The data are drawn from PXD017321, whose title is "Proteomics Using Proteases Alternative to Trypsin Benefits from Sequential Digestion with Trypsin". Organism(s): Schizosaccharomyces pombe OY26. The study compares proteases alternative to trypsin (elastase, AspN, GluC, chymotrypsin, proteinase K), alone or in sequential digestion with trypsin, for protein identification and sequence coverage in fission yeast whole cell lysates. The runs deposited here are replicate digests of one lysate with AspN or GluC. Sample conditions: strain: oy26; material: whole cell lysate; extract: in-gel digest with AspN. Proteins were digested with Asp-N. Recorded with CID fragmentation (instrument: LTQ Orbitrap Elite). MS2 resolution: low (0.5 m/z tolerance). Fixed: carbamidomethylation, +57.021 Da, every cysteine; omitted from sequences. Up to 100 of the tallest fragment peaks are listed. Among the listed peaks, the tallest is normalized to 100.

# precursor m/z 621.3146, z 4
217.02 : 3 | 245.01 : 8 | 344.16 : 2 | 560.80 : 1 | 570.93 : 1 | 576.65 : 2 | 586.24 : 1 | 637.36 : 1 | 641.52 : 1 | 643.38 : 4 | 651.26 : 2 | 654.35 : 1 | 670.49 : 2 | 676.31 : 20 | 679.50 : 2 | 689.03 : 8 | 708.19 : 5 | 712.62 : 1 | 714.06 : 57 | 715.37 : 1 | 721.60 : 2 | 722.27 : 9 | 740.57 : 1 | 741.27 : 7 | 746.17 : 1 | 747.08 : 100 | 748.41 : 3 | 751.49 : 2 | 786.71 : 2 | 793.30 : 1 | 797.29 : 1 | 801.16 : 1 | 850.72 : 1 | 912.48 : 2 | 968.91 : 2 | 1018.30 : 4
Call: DEVLVNIKYTGVCHTDLHALQG
Assignment confidence: 99%
Modifications: only the fixed ones
Chemical formula: C108H172N30O35S
Calculated mass: 2481.2322 Da
Matched intensity: 35%
Bonds covered: 4 of 21
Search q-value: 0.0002
Protein: Alcohol dehydrogenase (adh1, P00332)
Protein positions: 34-55
Neutral mass: 2481.229 Da
Residues the ladder does not order: D1-E2, V5-K8, Y9-G22
Peaks accounted for: 714.06 is y19+++, 676.31 is y18+++, 245.01 is b2+, 217.02 is a2+, 786.71 is y14++, 344.16 is b3+